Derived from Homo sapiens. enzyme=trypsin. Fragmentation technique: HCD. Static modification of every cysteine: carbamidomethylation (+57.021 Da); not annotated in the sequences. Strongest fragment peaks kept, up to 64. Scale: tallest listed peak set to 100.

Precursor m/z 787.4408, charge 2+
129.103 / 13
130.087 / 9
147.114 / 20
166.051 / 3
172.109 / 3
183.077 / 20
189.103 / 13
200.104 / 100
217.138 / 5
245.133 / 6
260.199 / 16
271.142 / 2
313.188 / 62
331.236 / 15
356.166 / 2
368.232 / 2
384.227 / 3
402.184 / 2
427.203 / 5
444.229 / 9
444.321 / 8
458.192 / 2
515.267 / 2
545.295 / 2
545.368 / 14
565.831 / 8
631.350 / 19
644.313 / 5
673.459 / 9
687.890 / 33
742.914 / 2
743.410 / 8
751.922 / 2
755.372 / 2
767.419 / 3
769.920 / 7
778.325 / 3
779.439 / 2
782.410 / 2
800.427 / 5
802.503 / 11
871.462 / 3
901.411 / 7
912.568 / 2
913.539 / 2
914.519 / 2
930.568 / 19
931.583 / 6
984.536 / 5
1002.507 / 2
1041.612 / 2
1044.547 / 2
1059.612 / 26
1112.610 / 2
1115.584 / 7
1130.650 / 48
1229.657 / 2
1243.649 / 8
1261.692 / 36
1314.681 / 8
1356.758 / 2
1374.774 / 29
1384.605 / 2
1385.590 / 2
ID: AQLMAEQEKTLALK
Probability correct: 99%
Molecular formula: C68H120N18O22S
Monoisotopic mass: 1572.8545 Da
Source protein: Guanylate-binding protein 2 (GBP2, P32456)
Observed mass: 1572.867 Da
Assignments: 200.104: b(2), 313.188: b(3), 1130.650: y(10), 1261.692: y(11), 687.890: y(12)++, 1374.774: y(12), 1059.612: y(9), 147.114: y(1), 183.077: b(2)-NH3, 930.568: y(8), 631.350: y(11)++, 260.199: y(2), 331.236: y(3), 545.368: y(5), 129.103: y(1)-H2O, 802.503: y(7), 673.459: y(6), 444.229: b(4), 130.087: y(1)-NH3, 1314.681: b(12), 565.831: y(10)++, 444.321: y(4), 1243.649: b(11), 743.410: y(13)-NH3++, 901.411: b(8), 245.133: internal-LM, 644.313: b(6), 427.203: b(4)-NH3, 217.138: internal-LM-CO, 172.109: a(2), 913.539: y(8)-NH3, 515.267: b(5), 1041.612: y(9)-H2O, 742.914: y(13)-H2O++, 912.568: y(8)-H2O, 1356.758: y(12)-H2O, 458.192: internal-AEQE, 751.922: y(13)++